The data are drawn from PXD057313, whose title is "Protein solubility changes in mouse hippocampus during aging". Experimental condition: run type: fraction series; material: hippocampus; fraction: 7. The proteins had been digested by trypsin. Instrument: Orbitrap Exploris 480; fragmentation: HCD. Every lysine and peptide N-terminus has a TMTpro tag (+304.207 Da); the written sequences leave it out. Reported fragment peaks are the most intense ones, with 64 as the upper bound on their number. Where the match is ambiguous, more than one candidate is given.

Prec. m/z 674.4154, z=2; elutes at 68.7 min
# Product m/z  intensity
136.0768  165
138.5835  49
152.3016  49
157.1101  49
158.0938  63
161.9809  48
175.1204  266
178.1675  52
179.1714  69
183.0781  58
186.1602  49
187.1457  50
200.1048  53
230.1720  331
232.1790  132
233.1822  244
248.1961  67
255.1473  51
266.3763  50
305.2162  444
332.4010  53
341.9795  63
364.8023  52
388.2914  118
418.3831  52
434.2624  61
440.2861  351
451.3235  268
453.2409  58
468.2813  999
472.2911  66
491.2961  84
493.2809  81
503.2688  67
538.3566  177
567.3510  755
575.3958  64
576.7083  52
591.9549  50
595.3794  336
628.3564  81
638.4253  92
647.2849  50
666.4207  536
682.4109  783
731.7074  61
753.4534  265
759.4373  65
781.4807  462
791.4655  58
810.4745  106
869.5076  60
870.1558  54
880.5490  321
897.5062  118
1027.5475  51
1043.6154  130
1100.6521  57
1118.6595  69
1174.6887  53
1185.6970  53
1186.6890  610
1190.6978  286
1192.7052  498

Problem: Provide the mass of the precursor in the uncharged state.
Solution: A neutral mass of 1346.816 Da follows from (m/z − 1.00728) × 2.

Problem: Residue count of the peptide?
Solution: 7 amino acid residues.

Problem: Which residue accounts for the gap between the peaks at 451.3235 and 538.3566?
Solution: The separation is 87.0331, consistent with serine (S) at residue mass 87.0320.

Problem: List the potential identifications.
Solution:
  YVVSGSK: 99%

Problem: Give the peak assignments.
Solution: 136.08 imm Y | 305.22 tag ion | 440.29 a1 | 451.32 y1 | 468.28 b1 | 538.36 y2 | 567.35 b2 | 595.38 y3 | 638.43 a3 | 666.42 b3 | 682.41 y4 | 753.45 b4 | 781.48 y5 | 810.47 b5 | 869.51 a6 | 880.55 y6 | 897.51 b6

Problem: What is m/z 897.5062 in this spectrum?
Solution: m/z 897.5062 is assigned as b6, that is, the first 6 residues (YVVSGS), charge 1+.

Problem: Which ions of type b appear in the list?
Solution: b1, b2, b3, b4, b5 and b6.